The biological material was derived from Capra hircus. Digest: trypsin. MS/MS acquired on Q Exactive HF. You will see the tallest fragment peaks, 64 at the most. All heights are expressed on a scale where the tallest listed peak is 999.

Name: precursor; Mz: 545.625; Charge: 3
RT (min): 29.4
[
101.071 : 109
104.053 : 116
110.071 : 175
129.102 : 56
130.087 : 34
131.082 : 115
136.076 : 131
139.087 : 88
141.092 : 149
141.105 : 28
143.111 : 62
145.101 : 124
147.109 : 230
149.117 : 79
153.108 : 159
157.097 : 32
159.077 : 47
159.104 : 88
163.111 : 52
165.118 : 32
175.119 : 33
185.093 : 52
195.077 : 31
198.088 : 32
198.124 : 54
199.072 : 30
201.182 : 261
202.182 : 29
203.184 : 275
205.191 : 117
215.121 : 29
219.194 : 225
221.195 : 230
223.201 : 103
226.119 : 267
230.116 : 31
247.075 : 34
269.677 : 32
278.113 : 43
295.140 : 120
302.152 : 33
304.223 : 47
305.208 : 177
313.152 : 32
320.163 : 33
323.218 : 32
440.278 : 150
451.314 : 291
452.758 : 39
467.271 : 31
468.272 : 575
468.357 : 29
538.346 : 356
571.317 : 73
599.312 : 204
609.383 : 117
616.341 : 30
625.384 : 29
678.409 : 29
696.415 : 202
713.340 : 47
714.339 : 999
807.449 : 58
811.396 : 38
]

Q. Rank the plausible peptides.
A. (itraq8)-YMDPQSASK(itraq8) 0.99

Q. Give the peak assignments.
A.
m/z 451.314: y1
m/z 538.346: y2
m/z 269.677: y2++
m/z 609.383: y3
m/z 696.415: y4
m/z 468.272: b1
m/z 599.312: b2
m/z 714.339: b3
m/z 811.396: b4
m/z 678.409: y4-H2O
m/z 807.449: y5-NH3
m/z 440.278: a1
m/z 571.317: a2
m/z 131.082: internal-SA-CO
m/z 159.077: internal-SA
m/z 198.124: internal-PQ-CO
m/z 226.119: internal-PQ
m/z 247.075: internal-MD
m/z 101.071: imm(Q)
m/z 104.053: imm(M)
m/z 136.076: imm(Y)
m/z 305.208: whole tag

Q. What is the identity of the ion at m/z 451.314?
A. The ion y1 gives the peak at m/z 451.314; it corresponds to the last residue (K), charge 1+.

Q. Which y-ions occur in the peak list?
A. y1, y2, y3 and y4.

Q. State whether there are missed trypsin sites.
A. None.

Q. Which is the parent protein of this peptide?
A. IQ motif containing GTPase activating protein 2 (IQGAP2, A0A452FGP1), residues 510 to 518 (shared; other genes: 5).